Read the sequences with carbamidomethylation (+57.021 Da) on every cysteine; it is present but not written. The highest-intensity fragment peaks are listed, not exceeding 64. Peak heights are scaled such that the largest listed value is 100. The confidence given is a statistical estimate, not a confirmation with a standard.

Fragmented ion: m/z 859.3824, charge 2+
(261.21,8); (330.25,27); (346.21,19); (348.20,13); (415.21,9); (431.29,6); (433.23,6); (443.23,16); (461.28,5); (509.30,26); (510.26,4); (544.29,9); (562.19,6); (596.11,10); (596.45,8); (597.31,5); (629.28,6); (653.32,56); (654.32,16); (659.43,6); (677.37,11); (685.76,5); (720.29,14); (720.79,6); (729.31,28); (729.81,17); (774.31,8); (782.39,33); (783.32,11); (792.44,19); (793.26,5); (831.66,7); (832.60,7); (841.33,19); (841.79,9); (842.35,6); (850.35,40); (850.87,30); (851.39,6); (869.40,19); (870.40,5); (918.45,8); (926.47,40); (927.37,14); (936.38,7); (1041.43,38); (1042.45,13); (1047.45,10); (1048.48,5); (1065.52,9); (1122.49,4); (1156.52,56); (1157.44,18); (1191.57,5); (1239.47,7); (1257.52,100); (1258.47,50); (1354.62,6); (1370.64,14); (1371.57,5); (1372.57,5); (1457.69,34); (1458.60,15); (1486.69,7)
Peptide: FLSITDDGSEGSYNGR - confident, 99%
Modified residues: none
Chemical formula: C72H108N20O29
Calculated monoisotopic mass: 1716.7591 Da
Protein match: Histidine kinase/HSP90-like ATPase domain-containing protein (AB1Y20_002618, A0AB34JB56)
Observed mass: 1716.750 Da
Peaks accounted for: 346.21 [y3] | 509.30 [y4] | 596.45 [y5] | 653.32 [y6] | 782.39 [y7] | 869.40 [y8] | 926.47 [y9] | 1041.43 [y10] | 1156.52 [y11] | 1257.52 [y12] | 629.28 [y12²⁺] | 1370.64 [y13] | 685.76 [y13²⁺] | 1457.69 [y14] | 729.31 [y14²⁺] | 261.21 [b2] | 348.20 [b3] | 461.28 [b4] | 677.37 [b6] | 792.44 [b7] | 936.38 [b9] | 1065.52 [b10] | 1122.49 [b11] | 1486.69 [b14] | 1239.47 [y12-H2O] | 330.25 [b3-H2O] | 443.23 [b4-H2O] | 544.29 [b5-H2O] | 659.43 [b6-H2O] | 774.31 [b7-H2O] | 918.45 [b9-H2O] | 1047.45 [b10-H2O] | 1191.57 [b12-H2O] | 1354.62 [b13-H2O] | 433.23 [a4] | 850.35 [p-H2O²⁺] | 510.26 [y4 iso1] | 654.32 [y6 iso1] | 783.32 [y7 iso1] | 793.26 [b7 iso1] | 870.40 [y8 iso1] | 927.37 [y9 iso1] | 1042.45 [y10 iso1] | 1048.48 [b10-H2O iso1] | 1157.44 [y11 iso1] | 1258.47 [y12 iso1] | 1371.57 [y13 iso1] | 1458.60 [y14 iso1]

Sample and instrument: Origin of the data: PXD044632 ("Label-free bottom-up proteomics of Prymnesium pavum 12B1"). The sample analysed here came from Prymnesium parvum. Experimental condition: strain: 12B1; material: lyophilized cell pellet; extract: tryptic peptides (urea/SDS lysate). Proteins were proteolysed with trypsin. The measurements used Orbitrap Fusion as the mass spectrometer and CID for fragmentation. Fragments were measured at unit resolution, so match them within 0.5 m/z.